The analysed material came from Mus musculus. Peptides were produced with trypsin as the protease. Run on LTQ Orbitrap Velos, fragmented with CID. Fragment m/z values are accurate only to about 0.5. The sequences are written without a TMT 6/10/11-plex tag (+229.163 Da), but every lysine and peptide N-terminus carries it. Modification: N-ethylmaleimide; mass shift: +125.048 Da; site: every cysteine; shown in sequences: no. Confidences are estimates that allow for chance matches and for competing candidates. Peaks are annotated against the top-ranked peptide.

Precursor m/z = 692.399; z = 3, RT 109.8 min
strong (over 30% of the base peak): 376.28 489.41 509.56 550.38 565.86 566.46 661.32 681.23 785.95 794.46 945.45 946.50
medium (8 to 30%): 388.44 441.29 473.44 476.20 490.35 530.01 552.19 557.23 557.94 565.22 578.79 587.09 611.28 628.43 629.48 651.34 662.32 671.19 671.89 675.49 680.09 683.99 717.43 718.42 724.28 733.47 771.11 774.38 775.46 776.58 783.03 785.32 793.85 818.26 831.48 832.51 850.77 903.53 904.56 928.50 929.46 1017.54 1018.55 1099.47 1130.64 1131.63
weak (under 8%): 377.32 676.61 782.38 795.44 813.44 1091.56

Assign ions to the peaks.
376.28 = y1+ | 489.41 = y2+ | 717.43 = y3+ | 831.48 = y4+ | 945.45 = y5+ | 473.44 = y5++ | 530.01 = y6++ | 587.09 = y7++ | 651.34 = y8++ | 628.43 = b4+ | 775.46 = b5+ | 903.53 = b6+ | 1017.54 = b7+ | 509.56 = b7++ | 1130.64 = b8+ | 565.86 = b8++ | 680.09 = b10++ | 793.85 = b11++ | 813.44 = y4-H2O+ | 928.50 = y5-NH3+ | 377.32 = y1+ 13C | 490.35 = y2+ 13C | 629.48 = b4+ 13C | 718.42 = y3+ 13C | 776.58 = b5+ 13C | 832.51 = y4+ 13C | 904.56 = b6+ 13C | 929.46 = y5-NH3+ 13C | 946.50 = y5+ 13C | 1131.63 = b8+ 13C

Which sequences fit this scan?
ALTLFQNINNCLK
Match confidence: secure
Alternative assignments: nothing close